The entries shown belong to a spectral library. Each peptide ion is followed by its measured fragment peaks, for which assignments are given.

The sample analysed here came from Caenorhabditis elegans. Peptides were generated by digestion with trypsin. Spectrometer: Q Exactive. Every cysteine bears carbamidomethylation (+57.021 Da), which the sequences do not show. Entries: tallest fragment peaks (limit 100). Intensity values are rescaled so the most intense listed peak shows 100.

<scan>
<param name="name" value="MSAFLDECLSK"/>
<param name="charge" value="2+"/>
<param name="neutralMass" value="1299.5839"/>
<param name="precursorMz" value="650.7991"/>
<mz>104.053 110.072 120.081 129.102 157.134 191.085 210.025 219.080 231.097 272.106 290.117 300.156 356.234 359.027 362.170 376.189 409.189 453.241 459.669 469.749 507.259 518.188 551.318 602.233 636.298 640.332 645.747 702.286 724.403 751.330 769.410 779.606 781.267 850.412 864.411 866.928 900.423 934.440 986.558 999.494 1011.478 1037.984 1070.547 1082.520 1114.547 1169.550</mz>
<rel_int>52 26 100 38 33 33 23 26 18 47 24 12 4 5 9 5 8 3 9 3 12 4 4 5 18 3 13 3 8 35 3 4 9 3 51 3 5 4 10 3 28 3 8 15 3 16</rel_int>
<annotation>"imm M" "" "imm F" "y1-H2O" "" "a2" "" "b2" "" "b3-H2O" "b3" "" "" "" "" "int(FLD)" "" "" "" "" "y4" "int(LDEC)" "" "" "y5" "" "" "" "" "y6" "" "" "" "" "y7" "" "" "" "" "" "y8" "" "" "y9" "" "y10"</annotation>
</scan>
Estimated confidence: 0.99

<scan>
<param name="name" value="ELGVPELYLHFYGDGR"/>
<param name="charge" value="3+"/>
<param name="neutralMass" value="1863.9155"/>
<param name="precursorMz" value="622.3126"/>
<mz>129.102 133.043 136.076 147.113 173.128 197.129 215.139 225.123 227.103 232.140 243.134 254.150 282.145 294.181 300.155 333.086 340.187 353.218 357.158 371.230 399.224 404.193 407.266 426.191 473.168 475.257 482.735 489.574 501.246 503.249 534.603 564.268 567.251 588.339 605.367 616.333 685.329 714.320 733.857 751.359 753.390 763.813 812.405 851.378 886.919 887.425 895.458 900.453 964.464 967.451 1063.530 1127.529 1235.569 1240.616 1364.662 1370.629</mz>
<rel_int>46 11 12 11 17 22 55 44 54 76 17 18 9 8 30 3 39 50 11 14 6 12 7 14 3 15 7 19 7 23 8 10 29 13 9 11 9 52 100 11 14 8 7 83 3 6 8 12 42 14 2 33 13 16 3 5</rel_int>
<annotation>"" "" "imm Y" "" "" "int(VP)" "a2" "b2-H2O" "int(PE)" "y2" "b2" "int(GVP)" "b3-H2O" "" "b3" "" "int(PEL)" "" "" "a4" "b4" "y4" "" "y7 2+" "" "" "y8 2+" "" "" "int(PELY)" "" "y9 2+" "y5" "" "" "int(PELYL)" "y11 2+" "y6" "y12 2+" "" "int(PELYLH)" "" "" "y7" "" "" "" "" "y8" "" "" "y9" "" "y10" "" ""</annotation>
</scan>
Estimated confidence: 0.99

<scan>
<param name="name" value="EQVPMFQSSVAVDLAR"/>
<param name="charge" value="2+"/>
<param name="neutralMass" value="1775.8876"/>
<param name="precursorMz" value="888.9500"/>
<mz>136.075 153.101 178.053 201.105 210.025 229.100 240.098 258.108 311.172 321.126 339.168 357.179 359.239 412.555 504.221 557.823 644.376 710.867 711.367 830.470 917.506 1037.717 1045.556 1046.565 1192.629 1420.724</mz>
<rel_int>7 7 9 9 40 11 32 50 12 10 9 6 8 7 8 6 14 27 29 10 25 11 11 11 32 100</rel_int>
<annotation>"" "" "" "int(PM-CO)" "" "int(PM)" "b2-H2O" "b2" "" "" "b3-H2O" "b3" "y3" "" "" "" "y6" "y13 2+" "y13 2+ isotope" "y8" "y9" "" "y10" "y10 isotope" "y11" "y13"</annotation>
</scan>
Estimated confidence: 0.99